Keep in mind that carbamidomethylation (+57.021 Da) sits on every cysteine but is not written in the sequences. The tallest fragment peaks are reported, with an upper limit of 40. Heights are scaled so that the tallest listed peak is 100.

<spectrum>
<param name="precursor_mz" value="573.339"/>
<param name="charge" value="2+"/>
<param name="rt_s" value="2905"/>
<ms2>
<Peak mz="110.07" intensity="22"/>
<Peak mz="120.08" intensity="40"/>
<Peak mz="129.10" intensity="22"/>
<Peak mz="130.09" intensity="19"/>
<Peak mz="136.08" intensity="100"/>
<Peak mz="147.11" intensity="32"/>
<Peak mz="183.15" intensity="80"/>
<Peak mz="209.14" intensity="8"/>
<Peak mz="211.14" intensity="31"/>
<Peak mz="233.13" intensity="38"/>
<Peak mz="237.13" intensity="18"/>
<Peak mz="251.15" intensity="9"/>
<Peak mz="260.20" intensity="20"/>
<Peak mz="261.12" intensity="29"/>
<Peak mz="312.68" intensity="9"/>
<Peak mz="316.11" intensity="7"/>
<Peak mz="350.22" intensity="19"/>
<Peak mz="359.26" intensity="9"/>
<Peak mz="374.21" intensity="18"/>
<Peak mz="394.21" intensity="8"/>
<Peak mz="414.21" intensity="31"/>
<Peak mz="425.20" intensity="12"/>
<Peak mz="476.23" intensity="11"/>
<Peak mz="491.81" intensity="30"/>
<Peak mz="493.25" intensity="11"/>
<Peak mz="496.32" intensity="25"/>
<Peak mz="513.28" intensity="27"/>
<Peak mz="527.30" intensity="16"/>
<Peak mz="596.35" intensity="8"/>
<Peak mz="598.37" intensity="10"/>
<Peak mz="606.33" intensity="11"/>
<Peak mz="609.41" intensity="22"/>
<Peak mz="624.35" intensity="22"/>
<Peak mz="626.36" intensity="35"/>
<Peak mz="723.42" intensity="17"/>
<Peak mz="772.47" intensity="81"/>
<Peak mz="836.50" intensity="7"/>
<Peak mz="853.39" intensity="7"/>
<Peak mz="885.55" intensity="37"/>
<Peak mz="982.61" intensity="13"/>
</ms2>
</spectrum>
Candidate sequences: {"YPIYLHVLK": 0.99}
Monoisotopic mass: 1144.6645 Da | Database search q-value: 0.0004 | Measured neutral mass: 1144.663 Da | Specificity: one end was not made by the enzyme
Identified fragments: 147.11: y1, 260.20: y2, 359.26: y3, 496.32: y4, 609.41: y5, 772.47: y6, 885.55: y7, 982.61: y8, 491.81: y8++, 261.12: b2, 374.21: b3, 394.21: b6++, 129.10: y1-H2O, 130.09: y1-NH3, 233.13: a2, 183.15: internal-PI-CO, 209.14: internal-HV-CO, 211.14: internal-PI, 237.13: internal-HV, 251.15: internal-LH, 350.22: internal-LHV, 414.21: internal-YLH, 513.28: internal-YLHV, 527.30: internal-IYLH, 624.35: internal-PIYLH, 723.42: internal-PIYLHV, 110.07: imm(H), 136.08: imm(Y)

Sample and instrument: enzyme=trypsin. These are HCD spectra acquired on Q Exactive.